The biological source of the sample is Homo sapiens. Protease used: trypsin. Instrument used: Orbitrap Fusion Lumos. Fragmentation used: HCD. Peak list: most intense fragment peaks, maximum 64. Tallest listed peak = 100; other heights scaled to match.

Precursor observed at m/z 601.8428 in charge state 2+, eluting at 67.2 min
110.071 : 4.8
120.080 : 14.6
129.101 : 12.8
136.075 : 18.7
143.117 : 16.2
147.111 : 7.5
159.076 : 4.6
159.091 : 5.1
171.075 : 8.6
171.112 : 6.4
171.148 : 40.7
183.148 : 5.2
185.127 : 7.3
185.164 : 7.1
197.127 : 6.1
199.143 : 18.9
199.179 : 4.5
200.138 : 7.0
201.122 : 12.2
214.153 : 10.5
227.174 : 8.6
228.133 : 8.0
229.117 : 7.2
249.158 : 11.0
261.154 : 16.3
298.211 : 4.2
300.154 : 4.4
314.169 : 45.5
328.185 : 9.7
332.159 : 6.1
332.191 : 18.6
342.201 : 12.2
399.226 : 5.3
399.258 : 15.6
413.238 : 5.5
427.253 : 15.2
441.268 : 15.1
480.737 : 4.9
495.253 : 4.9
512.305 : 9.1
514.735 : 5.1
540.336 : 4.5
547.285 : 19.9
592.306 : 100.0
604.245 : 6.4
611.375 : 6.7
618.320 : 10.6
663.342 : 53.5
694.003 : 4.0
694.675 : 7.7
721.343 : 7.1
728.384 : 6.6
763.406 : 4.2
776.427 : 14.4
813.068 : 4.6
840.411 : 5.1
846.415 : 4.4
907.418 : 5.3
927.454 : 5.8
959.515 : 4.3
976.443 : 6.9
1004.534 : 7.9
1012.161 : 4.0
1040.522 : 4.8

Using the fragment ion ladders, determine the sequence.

The precursor ion at m/z 601.8428 carries charge 2+, so its neutral mass is 1201.671 Da.

y series | from C-terminus | start H2O + H+ (19.018):
y? 261.154: +242.136 = tentatively E + L/I, or K + N, order unknown
y? 332.191: +71.037 = A
y? 495.253: +163.062 = Y
y? 592.306: +97.053 = P
y? 663.342: +71.036 = A
y? 776.427: +113.085 = L/I
y? 1004.534: +228.107 = tentatively D + L/I, or E + V, or M + P, order unknown
From the last y ion to the intact peptide (MH+): 198.14 = maybe V + V

b series, read from the N-terminus, beginning at a proton (1.007):
b2 199.143: +198.136 = maybe V + V
b3 314.169: +115.026 = D
b4 427.253: +113.084 = L/I
b5 540.336: +113.083 = L/I
b6 611.375: +71.039 = A

These singly charged ions give only part of the sequence: (198.136 Da)DLLAPYA(242.136 Da). Mass does not tell L from I, so L stands for either.

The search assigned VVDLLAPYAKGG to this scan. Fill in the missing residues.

Gap 198.136 -> VV (198.137)
Gap 242.136 -> KGG (242.138)
Whole peptide: calculated 1201.671 Da, measured 1201.671.

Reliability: 99%
Peak assignments: imm Y at 136.075, a2 at 171.148, int LA at 185.127, b2 at 199.143, int LL-CO at 199.179, int AK at 200.138, int DL-CO at 201.122, int LL at 227.174, int DL at 229.117, y3 at 261.154, int LLA at 298.211, b3 at 314.169, int VDL at 328.185, int APY at 332.159, y4 at 332.191, int DLL at 342.201, a4 at 399.258, int DLLA at 413.238, b4 at 427.253, int VDLL at 441.268, y5 at 495.253, b5 at 540.336, y6 at 592.306, b6 at 611.375, y7 at 663.342, y8 at 776.427, y10 at 1004.534